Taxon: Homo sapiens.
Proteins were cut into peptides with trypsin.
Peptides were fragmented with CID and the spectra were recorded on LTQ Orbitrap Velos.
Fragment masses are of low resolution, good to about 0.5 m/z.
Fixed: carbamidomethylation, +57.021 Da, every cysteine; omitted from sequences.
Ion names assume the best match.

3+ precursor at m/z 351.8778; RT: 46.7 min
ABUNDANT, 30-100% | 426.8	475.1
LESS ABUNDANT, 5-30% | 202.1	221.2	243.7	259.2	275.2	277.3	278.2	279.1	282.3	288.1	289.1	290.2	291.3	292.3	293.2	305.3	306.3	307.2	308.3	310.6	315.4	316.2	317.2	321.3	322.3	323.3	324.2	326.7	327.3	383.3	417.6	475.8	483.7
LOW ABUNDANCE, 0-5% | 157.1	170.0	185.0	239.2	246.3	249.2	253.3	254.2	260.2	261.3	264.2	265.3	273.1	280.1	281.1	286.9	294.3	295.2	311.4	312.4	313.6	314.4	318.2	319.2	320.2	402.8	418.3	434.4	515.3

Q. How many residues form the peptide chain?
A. 9 residues in total.

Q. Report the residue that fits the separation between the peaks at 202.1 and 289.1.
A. The gap comes to 87.0. The residue that fits is serine (S), residue mass 87.0.

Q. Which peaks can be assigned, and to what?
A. 321.3 (y2 +K[Label:13C(6)15N(2)]R[Label:13C(6)15N(4)]) | 434.4 (y3 +I) | 291.3 (y4(2+) +F) | 326.7 (y5(2+) +A) | 383.3 (y6(2+) +L) | 426.8 (y7(2+) +S) | 202.1 (b2 +SN) | 289.1 (b3 +S) | 310.6 (b6(2+) +LAF) | 475.1 (y8-H2O(2+))

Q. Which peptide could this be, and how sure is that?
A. SNSLAFIK[Label:13C(6)15N(2)]R[Label:13C(6)15N(4)], 0.99

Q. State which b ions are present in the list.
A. b2, b3 and b6.

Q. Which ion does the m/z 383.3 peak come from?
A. At m/z 383.3 the ion is y6(2+), which denotes the last 6 residues (LAFIKR), charge 2+.

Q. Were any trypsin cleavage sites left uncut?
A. None present.